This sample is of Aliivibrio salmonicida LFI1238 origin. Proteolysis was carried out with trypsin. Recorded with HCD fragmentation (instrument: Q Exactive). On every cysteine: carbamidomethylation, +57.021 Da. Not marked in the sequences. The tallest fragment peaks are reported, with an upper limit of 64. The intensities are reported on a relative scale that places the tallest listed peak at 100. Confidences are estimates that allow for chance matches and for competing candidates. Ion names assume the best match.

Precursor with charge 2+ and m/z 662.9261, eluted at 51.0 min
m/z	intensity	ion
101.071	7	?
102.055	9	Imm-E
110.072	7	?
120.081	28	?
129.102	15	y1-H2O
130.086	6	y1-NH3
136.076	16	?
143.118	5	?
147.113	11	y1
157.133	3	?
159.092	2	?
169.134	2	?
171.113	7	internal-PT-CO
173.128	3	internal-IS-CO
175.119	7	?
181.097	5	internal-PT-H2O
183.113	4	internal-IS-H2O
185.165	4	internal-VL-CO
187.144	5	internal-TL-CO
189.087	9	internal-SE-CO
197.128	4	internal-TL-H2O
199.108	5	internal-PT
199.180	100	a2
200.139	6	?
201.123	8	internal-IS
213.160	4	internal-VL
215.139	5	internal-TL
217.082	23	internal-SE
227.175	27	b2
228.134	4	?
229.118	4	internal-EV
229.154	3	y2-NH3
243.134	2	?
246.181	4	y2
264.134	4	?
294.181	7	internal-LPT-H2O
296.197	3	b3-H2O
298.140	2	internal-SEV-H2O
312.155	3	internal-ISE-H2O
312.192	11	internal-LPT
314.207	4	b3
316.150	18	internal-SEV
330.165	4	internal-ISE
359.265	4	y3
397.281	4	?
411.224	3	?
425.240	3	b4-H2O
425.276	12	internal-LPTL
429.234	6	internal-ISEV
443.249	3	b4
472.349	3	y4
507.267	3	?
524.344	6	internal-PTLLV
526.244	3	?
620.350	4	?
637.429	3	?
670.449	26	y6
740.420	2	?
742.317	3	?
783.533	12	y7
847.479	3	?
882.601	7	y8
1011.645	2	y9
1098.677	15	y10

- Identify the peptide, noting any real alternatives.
  1. LISEVLPTLLVK (0.99)

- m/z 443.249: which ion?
  m/z 443.249 is labelled b4, which refers to the first 4 residues (LISE), charge 1+.

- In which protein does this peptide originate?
  Bifunctional protein HldE (hldE, B6ELZ7), residues 420 to 431.

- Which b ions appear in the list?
  b2, b3 and b4.

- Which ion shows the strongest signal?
  The peak at m/z 199.180 is the ion a2, which here means the first 2 residues (LI), charge 1+, minus CO.